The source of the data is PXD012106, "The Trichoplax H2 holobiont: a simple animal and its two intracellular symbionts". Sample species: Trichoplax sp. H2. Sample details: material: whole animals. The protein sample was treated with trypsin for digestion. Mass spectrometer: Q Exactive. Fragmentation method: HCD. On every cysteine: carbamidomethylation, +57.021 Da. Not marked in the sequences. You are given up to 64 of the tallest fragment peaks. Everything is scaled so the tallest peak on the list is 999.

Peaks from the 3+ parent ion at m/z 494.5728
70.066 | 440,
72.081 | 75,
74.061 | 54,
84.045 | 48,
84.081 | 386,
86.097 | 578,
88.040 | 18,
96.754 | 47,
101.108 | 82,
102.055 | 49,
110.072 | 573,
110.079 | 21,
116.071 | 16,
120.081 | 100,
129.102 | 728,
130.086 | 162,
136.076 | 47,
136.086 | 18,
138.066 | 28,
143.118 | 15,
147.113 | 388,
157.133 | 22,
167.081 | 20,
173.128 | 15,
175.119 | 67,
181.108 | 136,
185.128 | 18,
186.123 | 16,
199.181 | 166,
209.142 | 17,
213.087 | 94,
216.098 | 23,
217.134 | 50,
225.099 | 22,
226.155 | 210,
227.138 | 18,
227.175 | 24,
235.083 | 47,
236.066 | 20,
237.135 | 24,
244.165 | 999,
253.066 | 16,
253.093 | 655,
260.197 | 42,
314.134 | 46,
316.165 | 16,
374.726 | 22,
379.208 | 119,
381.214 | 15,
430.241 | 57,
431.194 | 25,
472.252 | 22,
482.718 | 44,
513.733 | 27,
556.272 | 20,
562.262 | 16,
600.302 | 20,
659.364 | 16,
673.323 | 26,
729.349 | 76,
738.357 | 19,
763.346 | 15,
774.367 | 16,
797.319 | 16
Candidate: HDPFADGGKTPDPK
Estimated confidence: fairly high, 90%
Alternative assignments: none close
Chemical formula: C65H96N18O22
Monoisotopic mass: 1480.6947 Da
Precursor error: +1.3 ppm
Matched intensity: 71%
Bond coverage: 6 of 13
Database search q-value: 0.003
Protein: Splicing factor 3B subunit 1 (TRIADDRAFT_54034, B3RQX5)
Order taken from the database: H1-D2, P3-G8, K9-T10
Annotation: {"147.113": "y1", "74.061": "y1(2+)", "244.165": "y2", "253.093": "b2", "797.319": "b8", "513.733": "b10(2+)", "562.262": "b11(2+)", "129.102": "y1-H2O", "130.086": "y1-NH3", "226.155": "y2-H2O", "227.138": "y2-NH3", "235.083": "b2-H2O", "225.099": "a2", "186.123": "GK internal", "213.087": "DP internal", "314.134": "TPD internal", "316.165": "PFA internal", "431.194": "DPFA internal", "70.066": "immonium P", "84.081": "immonium K-NH3", "88.040": "immonium D", "101.108": "immonium K", "110.072": "immonium H", "120.081": "immonium F"}